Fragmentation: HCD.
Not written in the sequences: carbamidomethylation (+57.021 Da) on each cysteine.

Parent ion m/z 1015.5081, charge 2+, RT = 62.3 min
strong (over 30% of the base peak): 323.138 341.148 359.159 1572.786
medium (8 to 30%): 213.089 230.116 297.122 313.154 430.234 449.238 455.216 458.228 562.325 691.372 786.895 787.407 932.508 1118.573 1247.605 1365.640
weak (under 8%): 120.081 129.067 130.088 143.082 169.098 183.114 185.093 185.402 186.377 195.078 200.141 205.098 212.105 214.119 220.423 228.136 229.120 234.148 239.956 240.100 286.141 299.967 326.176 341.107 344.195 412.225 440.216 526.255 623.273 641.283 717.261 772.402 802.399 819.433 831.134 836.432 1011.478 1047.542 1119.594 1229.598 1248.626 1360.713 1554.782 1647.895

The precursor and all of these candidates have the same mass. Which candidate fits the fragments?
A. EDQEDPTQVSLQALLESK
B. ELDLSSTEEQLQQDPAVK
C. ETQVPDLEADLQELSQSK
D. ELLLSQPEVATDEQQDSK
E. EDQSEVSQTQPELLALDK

Choose C, ETQVPDLEADLQELSQSK. The number of matched b and y ions is 1 for A, 0 for B, 15 for C, 1 for D and 0 for E.

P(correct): 99%
Interpreted peaks: 130.088 = y1-NH3, 200.141 = int(QV-CO), 212.105 = int(TQ-H2O), 213.089 = b2-H2O, 228.136 = int(QV), 229.120 = int(DL), 230.116 = int(TQ), 234.148 = y2, 326.176 = int(PDL), 341.148 = b3-H2O, 344.195 = y3-H2O, 359.159 = b3, 430.234 = a4, 440.216 = b4-H2O, 449.238 = y4, 455.216 = int(PDLE), 458.228 = b4, 526.255 = int(PDLEA), 562.325 = y5, 641.283 = int(PDLEAD), 691.372 = y6, 786.895 = y14²⁺, 802.399 = y7-NH3, 819.433 = y7, 836.432 = y15²⁺, 932.508 = y8, 1047.542 = y9, 1118.573 = y10, 1229.598 = y11-H2O, 1247.605 = y11, 1360.713 = y12, 1554.782 = y14-H2O, 1572.786 = y14